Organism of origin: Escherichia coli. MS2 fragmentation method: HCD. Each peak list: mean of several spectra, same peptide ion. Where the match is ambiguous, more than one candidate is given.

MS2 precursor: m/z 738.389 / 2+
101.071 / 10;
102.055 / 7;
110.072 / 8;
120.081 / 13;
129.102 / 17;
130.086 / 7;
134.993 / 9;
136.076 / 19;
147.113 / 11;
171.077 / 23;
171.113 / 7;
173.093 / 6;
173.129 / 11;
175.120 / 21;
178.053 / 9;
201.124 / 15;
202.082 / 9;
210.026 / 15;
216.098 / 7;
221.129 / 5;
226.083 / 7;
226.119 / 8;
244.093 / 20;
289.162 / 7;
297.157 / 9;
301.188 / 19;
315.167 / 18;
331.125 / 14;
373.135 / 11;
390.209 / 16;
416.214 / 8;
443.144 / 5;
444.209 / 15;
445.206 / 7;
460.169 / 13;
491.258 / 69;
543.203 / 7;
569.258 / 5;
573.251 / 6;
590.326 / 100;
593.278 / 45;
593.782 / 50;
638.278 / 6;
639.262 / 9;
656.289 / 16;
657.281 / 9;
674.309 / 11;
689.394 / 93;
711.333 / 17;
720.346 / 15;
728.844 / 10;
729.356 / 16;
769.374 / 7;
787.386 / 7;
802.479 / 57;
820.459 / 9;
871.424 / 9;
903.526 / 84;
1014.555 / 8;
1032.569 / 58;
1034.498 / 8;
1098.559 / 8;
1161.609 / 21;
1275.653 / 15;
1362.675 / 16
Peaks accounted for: 175.12 (y1), 289.16 (y2), 390.21 (y3), 491.26 (y4), 590.33 (y5), 689.39 (y6), 802.48 (y7), 903.53 (y8), 1032.57 (y9), 1161.61 (y10), 1275.65 (y11), 1362.68 (y12), 201.12 (b2), 315.17 (b3), 444.21 (b4), 573.25 (b5), 787.39 (b7), 1014.56 (y9-18), 297.16 (b3-18), 656.29 (b6-18), 769.37 (b7-18), 173.13 (a2), 416.21 (a4), 202.08 (internal-SN), 216.10 (internal-TN), 226.08 (internal-NE-18), 244.09 (internal-NE), 331.13 (internal-SNE), 373.14 (internal-NEE), 460.17 (internal-SNEE), 102.06 (Imm-E), 445.21 (b4 isotope), 657.28 (b6-18 isotope)
Candidates:
1. ISNEETLVVTTNR: 99%
Modifications: none
Calculated monoisotopic mass: 1474.7627 Da
Protein: Protein YoeA (yoeA, P76356)
Location: 35-47
Residues the ladder does not order: none